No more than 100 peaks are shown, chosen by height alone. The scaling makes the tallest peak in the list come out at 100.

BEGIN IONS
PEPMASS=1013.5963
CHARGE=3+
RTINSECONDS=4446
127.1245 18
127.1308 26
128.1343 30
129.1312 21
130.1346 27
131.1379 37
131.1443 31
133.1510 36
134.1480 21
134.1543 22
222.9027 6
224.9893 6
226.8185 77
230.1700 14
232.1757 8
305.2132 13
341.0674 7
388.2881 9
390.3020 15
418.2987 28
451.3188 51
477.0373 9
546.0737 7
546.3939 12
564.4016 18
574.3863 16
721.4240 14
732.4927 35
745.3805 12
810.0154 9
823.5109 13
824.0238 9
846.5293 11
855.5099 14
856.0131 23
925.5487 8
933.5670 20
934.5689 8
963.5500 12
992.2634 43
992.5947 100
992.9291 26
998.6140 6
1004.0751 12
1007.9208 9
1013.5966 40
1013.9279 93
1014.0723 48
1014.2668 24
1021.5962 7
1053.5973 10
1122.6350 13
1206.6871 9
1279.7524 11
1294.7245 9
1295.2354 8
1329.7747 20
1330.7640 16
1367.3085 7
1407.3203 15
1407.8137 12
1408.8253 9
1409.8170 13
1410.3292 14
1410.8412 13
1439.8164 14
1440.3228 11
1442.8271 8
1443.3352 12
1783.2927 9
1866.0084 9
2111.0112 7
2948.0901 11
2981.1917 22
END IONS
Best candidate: (tmtpro)-IGVM(ox)IEVGASK(tmtpro)PEAVSNPALK(tmtpro)
Match probability: 0.99
Modifications: a TMTpro tag on the N-terminus, oxidation on M4, a TMTpro tag on K11 and a TMTpro tag on K21 | Molecular formula: C117[13C]21H235N27[15N]6O39S | Mass error: +0.1 ppm | Backbone bonds with an ion: 11 of 20 | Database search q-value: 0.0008 | Source protein: Elongation factor Ts (tsf, P61331) | Species: Bdellovibrio bacteriovorus | Precursor neutral mass: 3037.767 Da
Identified fragments:
451.3188 → y(1)
564.4016 → y(2)
732.4927 → y(4)
846.5293 → y(5)
933.5670 → y(6)
1329.7747 → y(10)
418.2987 → b(1)
574.3863 → b(3)
721.4240 → b(4)
963.5500 → b(6)
855.5099 → b(11)^2+
1004.0751 → b(14)^2+
1053.5973 → b(15)^2+
1294.7245 → b(20)^2+
998.6140 → b(7)-64
390.3020 → a(1)
546.3939 → a(3)
992.2634 → precursor-64^3+
1007.9208 → precursor-17^3+
1013.5966 → precursor^3+
305.2132 → whole tag
127.1245 → tag reporter
127.1308 → tag reporter
128.1343 → tag reporter
129.1312 → tag reporter
130.1346 → tag reporter
131.1379 → tag reporter
131.1443 → tag reporter
133.1510 → tag reporter
134.1480 → tag reporter
134.1543 → tag reporter
856.0131 → b(11)^2+ isotope
934.5689 → y(6) isotope
992.5947 → precursor-64^3+ isotope
992.9291 → precursor-64^3+ 2nd isotope
1013.9279 → precursor^3+ isotope
1014.2668 → precursor^3+ 2nd isotope
1295.2354 → b(20)^2+ isotope

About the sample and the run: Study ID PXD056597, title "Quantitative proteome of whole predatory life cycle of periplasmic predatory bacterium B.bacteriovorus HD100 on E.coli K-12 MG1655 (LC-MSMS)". The specimen is from Bdellovibrio bacteriovorus HD100. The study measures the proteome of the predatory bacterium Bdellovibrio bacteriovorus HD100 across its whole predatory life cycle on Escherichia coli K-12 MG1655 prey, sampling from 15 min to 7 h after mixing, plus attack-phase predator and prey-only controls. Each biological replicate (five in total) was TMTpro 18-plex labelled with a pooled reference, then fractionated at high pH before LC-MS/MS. Sample details: strain: HD100 and K-12 MG1655; material: cell pellet; genotype: wild type; medium: Ca/HEPES buffer. The proteins had been digested by trypsin. For these measurements the instrument was Orbitrap Fusion Lumos.